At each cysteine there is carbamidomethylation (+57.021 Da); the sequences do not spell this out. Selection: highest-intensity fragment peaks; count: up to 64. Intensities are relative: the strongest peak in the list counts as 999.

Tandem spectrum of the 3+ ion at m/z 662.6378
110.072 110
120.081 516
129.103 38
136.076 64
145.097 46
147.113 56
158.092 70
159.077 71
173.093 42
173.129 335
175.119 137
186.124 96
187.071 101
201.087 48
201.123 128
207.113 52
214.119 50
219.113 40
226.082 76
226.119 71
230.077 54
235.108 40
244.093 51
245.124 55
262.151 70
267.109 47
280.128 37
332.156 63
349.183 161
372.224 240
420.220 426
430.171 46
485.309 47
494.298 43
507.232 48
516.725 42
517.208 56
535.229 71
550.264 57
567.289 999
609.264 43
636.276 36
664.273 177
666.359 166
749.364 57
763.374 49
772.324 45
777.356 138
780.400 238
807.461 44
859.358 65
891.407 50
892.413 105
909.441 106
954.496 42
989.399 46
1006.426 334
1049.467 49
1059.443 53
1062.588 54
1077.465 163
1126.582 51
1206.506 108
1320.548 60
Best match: FSYHEINDAENVFASSR [secure]
Modified residues: none
Elemental formula: C87H124N24O30
Calculated mass: 1984.8915 Da
Error: +0.0 ppm
Matched intensity: 79%
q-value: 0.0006
Measured neutral mass: 1984.892 Da
Order taken from the database: F1-S2, Y3-H4
Labelled peaks:
m/z 110.072: Imm-H
m/z 120.081: Imm-F
m/z 136.076: Imm-Y
m/z 158.092: y1-NH3
m/z 159.077: internal-AS
m/z 173.093: internal-AE-CO
m/z 175.119: y1
m/z 186.124: internal-NV-CO
m/z 187.071: internal-DA
m/z 201.087: internal-AE
m/z 207.113: a2
m/z 214.119: internal-NV
m/z 219.113: internal-FA
m/z 226.082: internal-EN-H2O
m/z 230.077: internal-ND
m/z 235.108: b2
m/z 244.093: internal-EN
m/z 245.124: y2-NH3
m/z 262.151: y2
m/z 267.109: internal-HE
m/z 332.156: y3-NH3
m/z 349.183: y3
m/z 420.220: y4
m/z 430.171: internal-YHE
m/z 507.232: a4
m/z 517.208: internal-SYHE
m/z 535.229: b4
m/z 550.264: y5-NH3
m/z 567.289: y5
m/z 636.276: a5
m/z 664.273: b5
m/z 666.359: y6
m/z 749.364: a6
m/z 763.374: y7-NH3
m/z 777.356: b6
m/z 780.400: y7
m/z 891.407: b7
m/z 892.413: y8-NH3
m/z 909.441: y8
m/z 989.399: b8-NH3
m/z 1006.426: b8
m/z 1049.467: a9
m/z 1077.465: b9
m/z 1206.506: b10
m/z 1320.548: b11

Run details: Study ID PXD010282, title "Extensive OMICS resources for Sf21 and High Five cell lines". The study covers Spodoptera frugiperda and Trichoplusia ni. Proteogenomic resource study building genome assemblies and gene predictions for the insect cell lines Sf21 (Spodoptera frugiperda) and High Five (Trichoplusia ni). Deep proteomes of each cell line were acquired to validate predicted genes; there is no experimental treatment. Recorded for this sample: strain: Sf21; material: cells; extract: tryptic peptides, high pH reversed-phase prefractionated; method: MaxQuant Andromeda peak list, HCD FTMS. The protease here was trypsin. Peaks come from MaxQuant's processed lists, in which most multiply charged fragments are given as 1+.